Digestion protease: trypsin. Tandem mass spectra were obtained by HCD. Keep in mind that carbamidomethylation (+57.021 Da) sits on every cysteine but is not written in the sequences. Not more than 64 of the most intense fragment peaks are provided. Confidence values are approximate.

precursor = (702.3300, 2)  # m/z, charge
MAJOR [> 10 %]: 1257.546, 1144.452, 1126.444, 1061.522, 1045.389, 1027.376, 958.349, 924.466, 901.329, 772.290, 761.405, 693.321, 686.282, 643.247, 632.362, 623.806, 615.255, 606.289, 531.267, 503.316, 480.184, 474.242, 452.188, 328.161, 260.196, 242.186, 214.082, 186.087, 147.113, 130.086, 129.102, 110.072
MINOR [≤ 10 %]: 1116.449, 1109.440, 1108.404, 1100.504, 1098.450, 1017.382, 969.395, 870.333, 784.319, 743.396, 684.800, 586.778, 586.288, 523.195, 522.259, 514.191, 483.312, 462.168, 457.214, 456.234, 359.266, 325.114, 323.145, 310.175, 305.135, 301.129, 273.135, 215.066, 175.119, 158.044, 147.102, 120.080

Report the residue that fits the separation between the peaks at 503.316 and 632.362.
It works out to 129.046, which fits glutamate (E) (residue mass 129.043).

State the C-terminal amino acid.
Lysine, written K.

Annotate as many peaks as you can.
| m/z | ion |
|---|---|
| 924.466 | y8 |
| 1126.444 | b10-H2O |
| 1027.376 | b9-H2O |
| 531.267 | y9²⁺ |
| 623.806 | y11²⁺ |
| 147.113 | y1 |
| 480.184 | b4 |
| 260.196 | y2 |
| 110.072 | immonium H |
| 1061.522 | y9 |
| 129.102 | y1-H2O |
| 130.086 | y1-NH3 |
| 1045.389 | b9 |
| 761.405 | y7 |
| 772.290 | b6 |
| 643.247 | b5 |
| 901.329 | b7 |
| 693.321 | prec-H2O²⁺ |
| 1144.452 | b10 |
| 958.349 | b8 |
| 452.188 | a4 |
| 632.362 | y6 |
| 1257.546 | b11 |
| 503.316 | y5 |
| 186.087 | internal GQ |
| 615.255 | a5 |
| 242.186 | y2-H2O |
| 323.145 | internal GQH |
| 325.114 | b3-H2O |
| 301.129 | internal HY |
| 514.191 | b9-H2O²⁺ |
| 158.044 | b1 |
| 743.396 | y7-H2O |
| 586.288 | y10-H2O²⁺ |
| 215.066 | b2 |
| 359.266 | y3 |
| 462.168 | b4-H2O |
| 523.195 | b9²⁺ |
| 586.778 | y10-NH3²⁺ |
| 522.259 | y9-H2O²⁺ |
| 273.135 | internal HY-CO |

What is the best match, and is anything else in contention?
- [Acetyl]-DGQHYEEGSVIK 90%